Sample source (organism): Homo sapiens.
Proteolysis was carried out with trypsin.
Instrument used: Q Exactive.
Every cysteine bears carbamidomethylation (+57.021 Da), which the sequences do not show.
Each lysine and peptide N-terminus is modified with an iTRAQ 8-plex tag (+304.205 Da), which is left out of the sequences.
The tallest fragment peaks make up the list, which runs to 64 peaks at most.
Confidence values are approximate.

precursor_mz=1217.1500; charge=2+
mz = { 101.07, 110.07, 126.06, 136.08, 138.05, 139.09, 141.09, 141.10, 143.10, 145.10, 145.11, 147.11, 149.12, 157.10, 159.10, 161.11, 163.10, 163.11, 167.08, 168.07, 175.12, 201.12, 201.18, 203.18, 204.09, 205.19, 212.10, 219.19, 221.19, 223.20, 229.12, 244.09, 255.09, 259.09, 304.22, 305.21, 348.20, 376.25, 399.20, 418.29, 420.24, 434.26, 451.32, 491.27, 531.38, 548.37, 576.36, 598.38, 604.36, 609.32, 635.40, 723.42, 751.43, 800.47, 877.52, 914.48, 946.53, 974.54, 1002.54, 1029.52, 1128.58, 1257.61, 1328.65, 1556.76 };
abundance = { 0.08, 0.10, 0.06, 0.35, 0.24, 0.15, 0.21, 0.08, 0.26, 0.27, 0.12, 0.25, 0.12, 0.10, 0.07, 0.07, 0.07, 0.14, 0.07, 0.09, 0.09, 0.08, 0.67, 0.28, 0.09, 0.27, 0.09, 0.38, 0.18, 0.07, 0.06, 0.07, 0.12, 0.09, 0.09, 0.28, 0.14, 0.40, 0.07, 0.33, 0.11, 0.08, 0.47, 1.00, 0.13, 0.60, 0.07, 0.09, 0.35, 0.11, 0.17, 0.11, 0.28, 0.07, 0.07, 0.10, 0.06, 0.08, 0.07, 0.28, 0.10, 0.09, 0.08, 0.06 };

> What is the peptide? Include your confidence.
ADLFYDVEALDLESPK
ID confidence: 99%

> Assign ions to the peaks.
136.08  imm Y
201.12  internal DL-CO
229.12  internal DL
305.21  tag ion
376.25  b1
451.32  y1
491.27  b2
548.37  y2
576.36  a3
604.36  b3
635.40  y3
751.43  b4
877.52  y5
914.48  b5
974.54  y6-H2O
1029.52  b6
1128.58  b7
1257.61  b8
1328.65  b9
1556.76  b11

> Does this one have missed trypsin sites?
None.

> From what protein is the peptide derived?
Histidine-rich glycoprotein (HRG, P04196), residues 220 to 235.

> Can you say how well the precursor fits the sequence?
Theoretical m/z 1217.1541; mass error -3.4 ppm.